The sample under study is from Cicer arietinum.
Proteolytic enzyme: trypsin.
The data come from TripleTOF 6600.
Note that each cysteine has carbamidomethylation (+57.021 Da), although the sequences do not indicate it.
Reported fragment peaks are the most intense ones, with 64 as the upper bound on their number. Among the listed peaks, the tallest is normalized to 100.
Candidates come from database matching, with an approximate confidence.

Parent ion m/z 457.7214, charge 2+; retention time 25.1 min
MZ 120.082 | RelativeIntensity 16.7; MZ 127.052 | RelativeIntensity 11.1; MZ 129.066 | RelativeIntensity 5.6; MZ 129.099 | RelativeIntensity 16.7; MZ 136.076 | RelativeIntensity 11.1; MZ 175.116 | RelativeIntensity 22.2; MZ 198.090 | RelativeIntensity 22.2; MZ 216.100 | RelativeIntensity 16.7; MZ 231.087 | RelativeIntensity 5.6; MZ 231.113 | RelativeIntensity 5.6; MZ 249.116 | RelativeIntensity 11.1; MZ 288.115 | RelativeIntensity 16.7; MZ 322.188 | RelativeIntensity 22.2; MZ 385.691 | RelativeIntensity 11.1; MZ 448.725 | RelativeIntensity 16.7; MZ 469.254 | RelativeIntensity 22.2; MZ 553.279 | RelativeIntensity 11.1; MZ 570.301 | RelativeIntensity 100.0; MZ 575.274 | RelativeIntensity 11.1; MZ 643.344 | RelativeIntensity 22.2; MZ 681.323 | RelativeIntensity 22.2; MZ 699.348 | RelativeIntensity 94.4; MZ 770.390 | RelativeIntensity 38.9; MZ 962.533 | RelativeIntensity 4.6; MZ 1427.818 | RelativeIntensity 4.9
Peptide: GSAETFFR
Confidence in the match: 99%
Theoretical neutral mass: 913.4294 Da
Precursor mass error: -1.2 ppm
Share of listed intensity explained: 79%
Backbone bonds with an ion: 6 of 7
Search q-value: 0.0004
Protein's organism: Cicer arietinum
Precursor neutral mass: 913.428 Da
Explained peaks:
MZ 120.082 | RelativeIntensity 16.7 | ann immonium F; MZ 127.052 | RelativeIntensity 11.1 | ann b2-H2O+; MZ 129.066 | RelativeIntensity 5.6 | ann ?; MZ 129.099 | RelativeIntensity 16.7 | ann ?; MZ 136.076 | RelativeIntensity 11.1 | ann ?; MZ 175.116 | RelativeIntensity 22.2 | ann y1+; MZ 198.090 | RelativeIntensity 22.2 | ann b3-H2O+; MZ 216.100 | RelativeIntensity 16.7 | ann b3+; MZ 231.087 | RelativeIntensity 5.6 | ann ?; MZ 231.113 | RelativeIntensity 5.6 | ann ?; MZ 249.116 | RelativeIntensity 11.1 | ann ?; MZ 288.115 | RelativeIntensity 16.7 | ann ?; MZ 322.188 | RelativeIntensity 22.2 | ann y2+; MZ 385.691 | RelativeIntensity 11.1 | ann y6++; MZ 448.725 | RelativeIntensity 16.7 | ann precursor-H2O++; MZ 469.254 | RelativeIntensity 22.2 | ann y3+; MZ 553.279 | RelativeIntensity 11.1 | ann y4-NH3+; MZ 570.301 | RelativeIntensity 100.0 | ann y4+; MZ 575.274 | RelativeIntensity 11.1 | ann ?; MZ 643.344 | RelativeIntensity 22.2 | ann ?; MZ 681.323 | RelativeIntensity 22.2 | ann y5-H2O+; MZ 699.348 | RelativeIntensity 94.4 | ann y5+; MZ 770.390 | RelativeIntensity 38.9 | ann y6+; MZ 962.533 | RelativeIntensity 4.6 | ann ?; MZ 1427.818 | RelativeIntensity 4.9 | ann ?